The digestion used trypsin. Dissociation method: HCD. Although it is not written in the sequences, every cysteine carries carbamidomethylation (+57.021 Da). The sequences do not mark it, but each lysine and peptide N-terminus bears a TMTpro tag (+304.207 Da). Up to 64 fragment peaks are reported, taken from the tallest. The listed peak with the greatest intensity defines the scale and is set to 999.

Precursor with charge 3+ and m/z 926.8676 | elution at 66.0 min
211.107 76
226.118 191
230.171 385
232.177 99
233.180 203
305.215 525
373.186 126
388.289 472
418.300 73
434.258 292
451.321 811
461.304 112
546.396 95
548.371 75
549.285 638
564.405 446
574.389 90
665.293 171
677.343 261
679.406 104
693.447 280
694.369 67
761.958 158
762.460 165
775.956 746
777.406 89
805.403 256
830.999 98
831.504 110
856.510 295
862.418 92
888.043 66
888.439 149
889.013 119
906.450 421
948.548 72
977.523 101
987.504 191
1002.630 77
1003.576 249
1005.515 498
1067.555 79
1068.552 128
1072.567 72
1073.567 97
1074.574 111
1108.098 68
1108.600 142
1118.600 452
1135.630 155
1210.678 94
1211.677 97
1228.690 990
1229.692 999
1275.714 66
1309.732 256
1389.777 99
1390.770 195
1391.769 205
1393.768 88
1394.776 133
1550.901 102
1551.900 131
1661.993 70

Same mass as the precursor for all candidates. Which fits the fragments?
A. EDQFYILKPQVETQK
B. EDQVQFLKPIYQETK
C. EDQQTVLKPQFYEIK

Option C: EDQQTVLKPQFYEIK. Matched b and y ions by option: 4 for A, 4 for B and 17 for C.

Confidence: 0.99
Identified fragments: {"internal PQ": 226.118, "intact tag": 305.215, "internal PQF": 373.186, "b1": 434.258, "y1": 451.321, "y2-H2O": 546.396, "b2": 549.285, "y2": 564.405, "internal PQFYE": 665.293, "b3": 677.343, "y3": 693.447, "b8++": 775.956, "a4": 777.406, "b4": 805.403, "y8++": 830.999, "y8++ iso1": 831.504, "y4": 856.510, "b5-H2O": 888.439, "b5": 906.450, "a6": 977.523, "b6-H2O": 987.504, "y5": 1003.576, "b6": 1005.515, "b13++": 1108.098, "b13++ iso1": 1108.600, "b7": 1118.600, "y7-H2O": 1210.678, "y7-H2O iso1": 1211.677, "y7": 1228.690, "y7 iso1": 1229.692, "b8": 1550.901, "b8 iso1": 1551.900}